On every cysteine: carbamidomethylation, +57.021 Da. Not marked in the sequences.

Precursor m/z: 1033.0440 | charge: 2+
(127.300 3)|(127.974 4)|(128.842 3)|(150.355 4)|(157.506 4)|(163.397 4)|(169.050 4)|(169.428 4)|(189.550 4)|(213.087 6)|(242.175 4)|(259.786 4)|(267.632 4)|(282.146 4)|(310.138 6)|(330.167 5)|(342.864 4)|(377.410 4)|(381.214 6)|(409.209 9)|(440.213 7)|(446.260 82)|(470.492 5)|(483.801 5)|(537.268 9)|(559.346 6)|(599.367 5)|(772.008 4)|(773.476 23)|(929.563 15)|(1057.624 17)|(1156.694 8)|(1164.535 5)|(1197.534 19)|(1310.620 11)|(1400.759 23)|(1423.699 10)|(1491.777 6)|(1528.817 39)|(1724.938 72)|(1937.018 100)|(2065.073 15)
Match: GAPDPVQDEVQGVTLLPTTK, 99%
Modifications: none; Monoisotopic mass: 2064.0739 Da; Precursor mass error: -0.2 ppm; Intensity explained: 76%; Cleavages seen: 10 of 19; Taxon: Homo sapiens; Precursor neutral mass: 2064.073 Da; Order taken from the database: G1-A2, P3-D4, P5-V6, D8-E9, G12-V13, T14-L15, P17-K20
Matched peaks: 1937.018 (y18); 446.260 (y4); 1724.938 (y16); 1528.817 (y14); 773.476 (y7); 1400.759 (y13); 1057.624 (y10); 2065.073 (precursor); 929.563 (y9); 409.209 (internal PDPV); 537.268 (b6); 1156.694 (y11); 440.213 (internal DPVQ); 559.346 (y5); 310.138 (internal PDP); 213.087 (internal PD)

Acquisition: Sample origin: Homo sapiens. Affinity purification-mass spectrometry of Twin-Strep-tagged PD-1 expressed in Jurkat T cells to define the PD-1 interactome after contact with Raji B cells, with or without PD-L1 and the superantigen SEE. Cells were lysed before or 2 and 5 min after contact, with untagged PD-1 Jurkat cells as specificity controls, in three biological replicates. The runs here are peak lists from data-dependent runs used for spectral library building. Enzyme used for proteolysis: trypsin. Mass spectrometer: Orbitrap Fusion Lumos. Fragments with a clear isotope pattern were recalculated as singly charged ions.